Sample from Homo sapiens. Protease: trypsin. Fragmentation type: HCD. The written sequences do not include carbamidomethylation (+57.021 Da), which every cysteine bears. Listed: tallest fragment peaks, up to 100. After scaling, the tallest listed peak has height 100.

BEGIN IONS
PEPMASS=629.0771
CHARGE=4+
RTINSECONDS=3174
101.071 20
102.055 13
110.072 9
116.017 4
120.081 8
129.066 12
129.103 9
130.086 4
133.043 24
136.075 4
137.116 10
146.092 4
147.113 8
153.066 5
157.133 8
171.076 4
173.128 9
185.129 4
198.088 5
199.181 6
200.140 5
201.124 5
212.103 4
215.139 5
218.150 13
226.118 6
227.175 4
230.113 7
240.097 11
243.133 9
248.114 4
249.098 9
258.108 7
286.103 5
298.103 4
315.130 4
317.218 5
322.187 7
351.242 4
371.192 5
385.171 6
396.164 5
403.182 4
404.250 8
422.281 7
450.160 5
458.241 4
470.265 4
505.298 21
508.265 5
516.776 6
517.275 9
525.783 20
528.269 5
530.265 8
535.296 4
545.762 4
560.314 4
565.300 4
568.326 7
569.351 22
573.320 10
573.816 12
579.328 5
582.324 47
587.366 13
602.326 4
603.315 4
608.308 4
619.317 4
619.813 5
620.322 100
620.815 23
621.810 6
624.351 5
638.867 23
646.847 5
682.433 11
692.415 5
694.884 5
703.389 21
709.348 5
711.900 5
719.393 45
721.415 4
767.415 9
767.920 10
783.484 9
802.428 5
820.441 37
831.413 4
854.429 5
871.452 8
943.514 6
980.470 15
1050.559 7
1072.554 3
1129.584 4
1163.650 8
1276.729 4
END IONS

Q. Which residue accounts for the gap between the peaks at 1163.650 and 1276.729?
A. Observed difference: 113.079. Matching residue: leucine or isoleucine (L/I). Residue mass: 113.084.

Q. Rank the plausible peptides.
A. ALHKELETQLLEQCTVDTSVAK
Posterior probability: 0.99

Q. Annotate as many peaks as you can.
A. 147.113 is y1, 218.150 is y2, 317.218 is y3, 404.250 is y4, 505.298 is y5, 620.322 is y6, 719.393 is y7, 820.441 is y8, 980.470 is y9, 185.129 is b2, 322.187 is b3, 579.328 is b5, 692.415 is b6, 1050.559 is b9, 525.783 is b9++, 1163.650 is b10, 582.324 is b10++, 1276.729 is b11, 638.867 is b11++, 703.389 is b12++, 767.415 is b13++, 129.103 is y1-H2O, 130.086 is y1-NH3, 200.140 is y2-H2O, 201.124 is y2-NH3, 802.428 is y8-H2O, 545.762 is y10-H2O++, 516.776 is b9-H2O++, 517.275 is b9-NH3++, 573.320 is b10-H2O++, 573.816 is b10-NH3++, 157.133 is a2, 199.181 is LL-CO internal, 212.103 is TQ-H2O internal, 215.139 is EL-CO internal, 227.175 is LL internal, 230.113 is TQ internal, 240.097 is EQ-H2O internal, 243.133 is EL internal, 258.108 is EQ internal, 371.192 is LEQ internal, 403.182 is VDTS internal, 101.071 is immonium Q, 102.055 is immonium E, 110.072 is immonium H, 133.043 is immonium C(cam), 767.920 is b13++ isotope

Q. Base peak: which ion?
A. The m/z 620.322 peak is y6, meaning the last 6 residues (DTSVAK), charge 1+.

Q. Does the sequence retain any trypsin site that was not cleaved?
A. 1: after K4.

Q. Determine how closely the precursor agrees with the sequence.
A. Using the theoretical m/z of 629.0784, one obtains an error of -2.0 ppm.

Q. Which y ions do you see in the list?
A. y1, y2, y3, y4, y5, y6, y7, y8 and y9.